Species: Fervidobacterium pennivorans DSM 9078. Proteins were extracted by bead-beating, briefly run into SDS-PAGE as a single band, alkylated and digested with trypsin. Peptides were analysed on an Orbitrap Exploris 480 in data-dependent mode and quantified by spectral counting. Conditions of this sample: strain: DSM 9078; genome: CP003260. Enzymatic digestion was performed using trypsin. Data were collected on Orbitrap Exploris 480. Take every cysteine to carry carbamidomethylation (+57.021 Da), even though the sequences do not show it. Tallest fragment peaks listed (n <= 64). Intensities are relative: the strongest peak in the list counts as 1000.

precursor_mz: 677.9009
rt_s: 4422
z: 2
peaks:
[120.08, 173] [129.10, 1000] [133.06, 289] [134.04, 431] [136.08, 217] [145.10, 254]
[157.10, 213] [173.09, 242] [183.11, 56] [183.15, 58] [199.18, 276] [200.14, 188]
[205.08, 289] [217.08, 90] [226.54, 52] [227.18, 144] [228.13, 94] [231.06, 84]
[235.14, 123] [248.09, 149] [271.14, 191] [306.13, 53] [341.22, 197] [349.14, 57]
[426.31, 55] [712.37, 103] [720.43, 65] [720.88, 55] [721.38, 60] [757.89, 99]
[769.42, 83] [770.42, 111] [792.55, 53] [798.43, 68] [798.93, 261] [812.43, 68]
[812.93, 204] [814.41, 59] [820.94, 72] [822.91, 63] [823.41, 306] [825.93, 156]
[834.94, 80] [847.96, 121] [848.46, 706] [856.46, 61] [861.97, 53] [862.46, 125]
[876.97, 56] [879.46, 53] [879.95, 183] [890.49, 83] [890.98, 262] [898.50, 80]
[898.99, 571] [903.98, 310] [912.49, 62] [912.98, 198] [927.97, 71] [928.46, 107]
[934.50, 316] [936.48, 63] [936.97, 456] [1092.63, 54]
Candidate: LLNIKPILTTDN
Estimated probability: 75%
Explained peaks: 133.06 = y1, 199.18 = a2, 227.18 = b2, 231.06 = y2-NH3, 248.09 = y2, 341.22 = b3, 349.14 = y3